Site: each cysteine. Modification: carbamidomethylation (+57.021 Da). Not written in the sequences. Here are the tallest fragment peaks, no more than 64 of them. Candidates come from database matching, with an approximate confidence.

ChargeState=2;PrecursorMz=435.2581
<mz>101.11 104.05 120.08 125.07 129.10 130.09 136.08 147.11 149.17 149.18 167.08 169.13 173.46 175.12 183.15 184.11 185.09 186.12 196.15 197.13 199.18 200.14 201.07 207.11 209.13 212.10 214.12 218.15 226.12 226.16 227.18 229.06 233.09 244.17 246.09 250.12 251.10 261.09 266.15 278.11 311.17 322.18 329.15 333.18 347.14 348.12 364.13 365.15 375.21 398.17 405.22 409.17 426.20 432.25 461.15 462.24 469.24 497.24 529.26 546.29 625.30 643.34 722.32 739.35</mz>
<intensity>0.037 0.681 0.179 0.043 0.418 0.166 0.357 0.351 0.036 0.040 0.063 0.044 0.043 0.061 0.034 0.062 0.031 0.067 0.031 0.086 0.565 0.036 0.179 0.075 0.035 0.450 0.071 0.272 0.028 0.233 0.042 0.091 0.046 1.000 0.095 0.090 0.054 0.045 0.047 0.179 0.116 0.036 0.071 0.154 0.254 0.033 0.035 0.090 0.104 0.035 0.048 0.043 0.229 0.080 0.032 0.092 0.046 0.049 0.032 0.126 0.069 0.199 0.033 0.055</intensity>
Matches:
1. LIPNVDAK: confident, 99%
Modifications: none | Chemical formula: C39H68N10O12 | Precursor mass error: -0.2 ppm | Intensity explained: 35% | Bond coverage: 6 of 7 | From protein: BMC domain protein (eutL, D5RF36) | Position in protein: 19-26 | Organism: Fusobacterium nucleatum | Stretches of unproven order: none
Peak assignments:
ion	m/z
imm. K	101.11
y1-H2O	129.10
y1-NH3	130.09
y1	147.11
a2	199.18
y2-H2O	200.14
y2	218.15
b2	227.18
internal PNV	311.17
y6 2+	322.18
internal NVD	329.15
y3	333.18
internal PNVD	426.20
y4	432.25
internal PNVDA	497.24
y5-NH3	529.26
y5	546.29
y6	643.34

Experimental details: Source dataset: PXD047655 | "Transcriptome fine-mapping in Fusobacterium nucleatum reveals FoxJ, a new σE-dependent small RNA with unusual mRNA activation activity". Sample: Fusobacterium nucleatum subsp. nucleatum ATCC 23726. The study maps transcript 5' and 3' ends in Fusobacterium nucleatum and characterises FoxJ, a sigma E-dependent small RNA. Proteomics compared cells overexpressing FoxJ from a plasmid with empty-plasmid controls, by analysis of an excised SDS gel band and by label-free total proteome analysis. Sample details: strain: ATCC 23726; material: cells; genome: NZ_CP028109.1. The enzyme used for digestion was trypsin. The spectra come from Orbitrap Fusion, and fragmentation was by HCD.